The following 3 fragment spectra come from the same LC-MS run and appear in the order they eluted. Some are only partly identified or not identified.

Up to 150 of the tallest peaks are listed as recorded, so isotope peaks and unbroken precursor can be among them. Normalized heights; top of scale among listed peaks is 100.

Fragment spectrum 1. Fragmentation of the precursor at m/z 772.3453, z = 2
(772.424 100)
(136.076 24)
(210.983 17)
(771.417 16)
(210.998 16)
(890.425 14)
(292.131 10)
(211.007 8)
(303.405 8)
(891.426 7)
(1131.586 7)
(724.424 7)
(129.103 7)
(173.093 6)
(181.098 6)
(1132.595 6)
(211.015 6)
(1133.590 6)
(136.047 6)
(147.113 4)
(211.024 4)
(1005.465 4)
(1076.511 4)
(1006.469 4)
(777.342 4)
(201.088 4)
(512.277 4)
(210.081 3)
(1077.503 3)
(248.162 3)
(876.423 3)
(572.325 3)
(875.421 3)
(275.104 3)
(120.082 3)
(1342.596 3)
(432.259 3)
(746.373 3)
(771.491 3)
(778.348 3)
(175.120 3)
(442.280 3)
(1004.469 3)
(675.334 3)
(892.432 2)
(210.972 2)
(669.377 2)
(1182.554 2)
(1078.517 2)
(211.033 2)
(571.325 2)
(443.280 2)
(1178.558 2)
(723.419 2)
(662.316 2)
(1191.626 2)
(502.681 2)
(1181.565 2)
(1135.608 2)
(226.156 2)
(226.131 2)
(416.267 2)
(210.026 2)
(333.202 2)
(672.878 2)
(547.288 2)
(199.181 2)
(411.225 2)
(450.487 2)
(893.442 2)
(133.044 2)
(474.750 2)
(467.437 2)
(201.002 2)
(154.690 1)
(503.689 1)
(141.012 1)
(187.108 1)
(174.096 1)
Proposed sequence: no reliable match
Neutral mass: 1542.676 Da

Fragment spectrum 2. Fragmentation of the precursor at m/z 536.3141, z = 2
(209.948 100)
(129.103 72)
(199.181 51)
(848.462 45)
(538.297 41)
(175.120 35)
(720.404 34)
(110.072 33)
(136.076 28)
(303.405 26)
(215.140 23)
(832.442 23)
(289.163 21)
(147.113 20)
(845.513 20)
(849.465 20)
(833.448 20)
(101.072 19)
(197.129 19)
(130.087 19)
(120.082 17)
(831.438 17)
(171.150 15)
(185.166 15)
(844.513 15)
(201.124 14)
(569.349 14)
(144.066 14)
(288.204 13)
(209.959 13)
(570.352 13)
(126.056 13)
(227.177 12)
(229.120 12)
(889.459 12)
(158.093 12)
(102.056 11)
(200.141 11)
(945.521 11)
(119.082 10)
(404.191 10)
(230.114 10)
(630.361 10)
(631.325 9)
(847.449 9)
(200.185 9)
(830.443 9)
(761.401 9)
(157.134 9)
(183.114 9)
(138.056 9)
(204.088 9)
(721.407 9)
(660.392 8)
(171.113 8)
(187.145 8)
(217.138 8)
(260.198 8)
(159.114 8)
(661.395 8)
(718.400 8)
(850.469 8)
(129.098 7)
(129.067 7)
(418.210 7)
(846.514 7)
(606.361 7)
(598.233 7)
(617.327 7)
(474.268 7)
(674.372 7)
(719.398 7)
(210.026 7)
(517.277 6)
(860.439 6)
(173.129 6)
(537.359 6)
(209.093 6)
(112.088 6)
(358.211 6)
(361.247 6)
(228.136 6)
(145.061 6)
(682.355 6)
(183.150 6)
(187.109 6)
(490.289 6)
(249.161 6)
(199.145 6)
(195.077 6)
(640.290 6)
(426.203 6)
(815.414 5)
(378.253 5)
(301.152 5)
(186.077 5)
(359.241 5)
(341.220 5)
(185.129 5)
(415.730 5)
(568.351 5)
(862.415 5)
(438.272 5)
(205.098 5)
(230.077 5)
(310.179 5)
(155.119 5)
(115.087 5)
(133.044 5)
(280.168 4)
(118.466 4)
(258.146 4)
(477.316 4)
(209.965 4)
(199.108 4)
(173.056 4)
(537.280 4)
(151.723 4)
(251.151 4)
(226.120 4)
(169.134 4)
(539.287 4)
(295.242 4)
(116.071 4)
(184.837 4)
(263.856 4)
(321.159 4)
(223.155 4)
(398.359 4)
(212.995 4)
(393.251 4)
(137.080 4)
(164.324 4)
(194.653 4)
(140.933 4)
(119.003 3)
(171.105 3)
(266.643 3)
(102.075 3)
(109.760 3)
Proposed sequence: no peptide assigned
Neutral mass: 1070.614 Da

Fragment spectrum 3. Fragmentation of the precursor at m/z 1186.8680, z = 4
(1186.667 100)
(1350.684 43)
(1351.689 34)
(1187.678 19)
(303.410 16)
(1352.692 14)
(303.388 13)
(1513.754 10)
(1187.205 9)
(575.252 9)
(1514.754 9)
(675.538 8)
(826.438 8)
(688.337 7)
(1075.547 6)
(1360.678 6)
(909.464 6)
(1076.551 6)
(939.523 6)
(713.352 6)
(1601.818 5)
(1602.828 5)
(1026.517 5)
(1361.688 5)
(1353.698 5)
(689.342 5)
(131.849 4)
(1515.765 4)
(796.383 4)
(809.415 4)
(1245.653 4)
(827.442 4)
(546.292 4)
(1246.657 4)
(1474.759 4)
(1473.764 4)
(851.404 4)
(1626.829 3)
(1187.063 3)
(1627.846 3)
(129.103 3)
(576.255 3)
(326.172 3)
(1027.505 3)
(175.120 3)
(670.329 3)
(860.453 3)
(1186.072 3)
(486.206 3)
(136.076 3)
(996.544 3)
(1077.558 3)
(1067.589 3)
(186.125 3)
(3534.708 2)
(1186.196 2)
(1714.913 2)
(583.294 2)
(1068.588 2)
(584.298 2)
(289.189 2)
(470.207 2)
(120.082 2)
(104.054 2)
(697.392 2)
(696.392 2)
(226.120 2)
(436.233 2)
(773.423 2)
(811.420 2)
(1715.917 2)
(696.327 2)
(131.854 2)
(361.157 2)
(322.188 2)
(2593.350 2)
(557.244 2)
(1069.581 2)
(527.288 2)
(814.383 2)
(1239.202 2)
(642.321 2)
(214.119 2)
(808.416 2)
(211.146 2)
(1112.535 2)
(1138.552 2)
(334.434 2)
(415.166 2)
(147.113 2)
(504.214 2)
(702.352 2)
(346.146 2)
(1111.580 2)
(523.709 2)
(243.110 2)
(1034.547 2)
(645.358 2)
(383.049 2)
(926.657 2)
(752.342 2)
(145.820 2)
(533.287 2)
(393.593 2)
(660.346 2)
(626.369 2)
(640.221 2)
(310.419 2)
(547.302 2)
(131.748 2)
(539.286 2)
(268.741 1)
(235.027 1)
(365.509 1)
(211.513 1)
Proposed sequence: no confident match
Neutral mass: 4743.443 Da

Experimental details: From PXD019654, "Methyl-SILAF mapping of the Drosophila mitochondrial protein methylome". The sample originates from Drosophila melanogaster. Digestion was done with trypsin. The fragments were produced by HCD.